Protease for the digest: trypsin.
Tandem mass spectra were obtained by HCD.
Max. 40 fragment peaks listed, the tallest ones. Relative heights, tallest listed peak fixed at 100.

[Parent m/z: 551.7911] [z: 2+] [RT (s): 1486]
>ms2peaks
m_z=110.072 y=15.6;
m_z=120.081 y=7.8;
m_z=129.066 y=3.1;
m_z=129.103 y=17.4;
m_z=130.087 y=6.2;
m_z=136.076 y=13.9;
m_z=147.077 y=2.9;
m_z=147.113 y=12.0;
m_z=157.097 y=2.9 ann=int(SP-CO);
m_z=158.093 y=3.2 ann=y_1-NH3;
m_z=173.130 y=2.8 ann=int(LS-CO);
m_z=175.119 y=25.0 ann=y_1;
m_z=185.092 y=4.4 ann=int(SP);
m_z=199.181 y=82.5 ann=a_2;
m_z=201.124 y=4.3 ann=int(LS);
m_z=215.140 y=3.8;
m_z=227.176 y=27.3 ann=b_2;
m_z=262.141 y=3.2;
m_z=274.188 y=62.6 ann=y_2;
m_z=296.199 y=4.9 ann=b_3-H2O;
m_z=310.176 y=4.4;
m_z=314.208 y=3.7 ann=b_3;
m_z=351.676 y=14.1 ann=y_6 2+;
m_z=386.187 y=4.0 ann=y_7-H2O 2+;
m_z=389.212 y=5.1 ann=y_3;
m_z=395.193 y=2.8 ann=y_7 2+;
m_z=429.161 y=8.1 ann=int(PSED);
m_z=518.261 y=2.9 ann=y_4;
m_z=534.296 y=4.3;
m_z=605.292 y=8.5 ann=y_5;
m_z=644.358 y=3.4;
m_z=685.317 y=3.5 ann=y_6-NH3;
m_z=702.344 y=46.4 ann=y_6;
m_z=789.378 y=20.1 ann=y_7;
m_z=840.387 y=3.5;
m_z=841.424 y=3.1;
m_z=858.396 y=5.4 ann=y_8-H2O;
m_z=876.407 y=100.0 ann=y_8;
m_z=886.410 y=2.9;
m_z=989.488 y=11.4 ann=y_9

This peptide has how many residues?
It contains 10 residues.

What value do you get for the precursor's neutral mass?
A neutral mass of 1101.568 Da follows from (m/z − 1.00728) × 2.

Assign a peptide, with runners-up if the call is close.
LLSSPSEDVR [very strong, 99%]

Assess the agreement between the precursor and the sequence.
With a calculated m/z of 551.7906, the error comes to +0.9 ppm.